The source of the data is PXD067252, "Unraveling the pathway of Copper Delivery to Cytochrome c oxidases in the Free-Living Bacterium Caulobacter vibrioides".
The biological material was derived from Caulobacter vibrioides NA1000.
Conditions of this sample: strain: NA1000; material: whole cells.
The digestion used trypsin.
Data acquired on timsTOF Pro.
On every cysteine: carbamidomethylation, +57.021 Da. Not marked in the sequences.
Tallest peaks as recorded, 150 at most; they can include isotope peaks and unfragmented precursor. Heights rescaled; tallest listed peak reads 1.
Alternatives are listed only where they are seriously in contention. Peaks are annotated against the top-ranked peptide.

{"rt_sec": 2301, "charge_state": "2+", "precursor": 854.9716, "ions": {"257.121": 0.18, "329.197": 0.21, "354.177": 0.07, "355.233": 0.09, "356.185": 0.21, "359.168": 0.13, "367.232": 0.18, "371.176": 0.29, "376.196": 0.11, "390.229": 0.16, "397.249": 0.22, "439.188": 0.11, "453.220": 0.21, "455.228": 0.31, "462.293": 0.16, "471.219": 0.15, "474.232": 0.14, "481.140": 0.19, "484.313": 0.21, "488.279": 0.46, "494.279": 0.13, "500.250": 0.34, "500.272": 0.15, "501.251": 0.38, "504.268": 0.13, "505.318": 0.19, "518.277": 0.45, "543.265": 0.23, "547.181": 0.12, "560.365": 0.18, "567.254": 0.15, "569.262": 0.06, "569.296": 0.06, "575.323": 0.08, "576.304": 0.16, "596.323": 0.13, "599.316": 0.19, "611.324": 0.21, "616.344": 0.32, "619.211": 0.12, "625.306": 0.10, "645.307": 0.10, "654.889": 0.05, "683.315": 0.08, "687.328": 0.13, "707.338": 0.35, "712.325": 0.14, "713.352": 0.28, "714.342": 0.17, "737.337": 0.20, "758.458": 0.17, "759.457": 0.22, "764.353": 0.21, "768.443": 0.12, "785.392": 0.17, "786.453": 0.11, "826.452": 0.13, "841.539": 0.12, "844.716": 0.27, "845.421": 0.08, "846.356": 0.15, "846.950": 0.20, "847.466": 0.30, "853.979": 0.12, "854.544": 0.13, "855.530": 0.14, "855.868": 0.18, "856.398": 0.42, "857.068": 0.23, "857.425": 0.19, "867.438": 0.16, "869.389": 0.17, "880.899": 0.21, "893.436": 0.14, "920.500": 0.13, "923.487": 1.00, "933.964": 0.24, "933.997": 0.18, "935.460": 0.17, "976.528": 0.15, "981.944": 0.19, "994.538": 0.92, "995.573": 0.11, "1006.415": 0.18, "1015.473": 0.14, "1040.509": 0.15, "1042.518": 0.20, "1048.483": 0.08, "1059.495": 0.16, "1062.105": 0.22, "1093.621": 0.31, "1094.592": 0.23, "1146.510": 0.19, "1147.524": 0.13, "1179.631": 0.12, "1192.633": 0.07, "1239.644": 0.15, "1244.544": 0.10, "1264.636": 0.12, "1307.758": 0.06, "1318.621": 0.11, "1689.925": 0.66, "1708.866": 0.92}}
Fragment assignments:
m/z 576.30: y5
m/z 713.35: y6 +H
m/z 826.45: y7 +L
m/z 923.49: y8 +P
m/z 994.54: y9 +A
m/z 1093.62: y10 +V
m/z 257.12: b3 +QAG
m/z 616.34: b6 +FLV
m/z 786.45: b8 +VA
m/z 976.53: y9-H2O
m/z 500.25: b5-NH3
m/z 599.32: b6-NH3
m/z 768.44: b8-H2O
m/z 758.46: a8
m/z 367.23: int. VVAP
Proposed sequence: QAGFLVVAPLHVDSQK
Assignment confidence: highly likely
Modified residues: none | Formula: C78H125N21O22 | Error: -1.3 ppm | Cleavages seen: 7 of 15 | Precursor neutral mass: 1707.929 Da | Residues whose order the peaks leave open: Q1-G3, F4-V6, V12-K16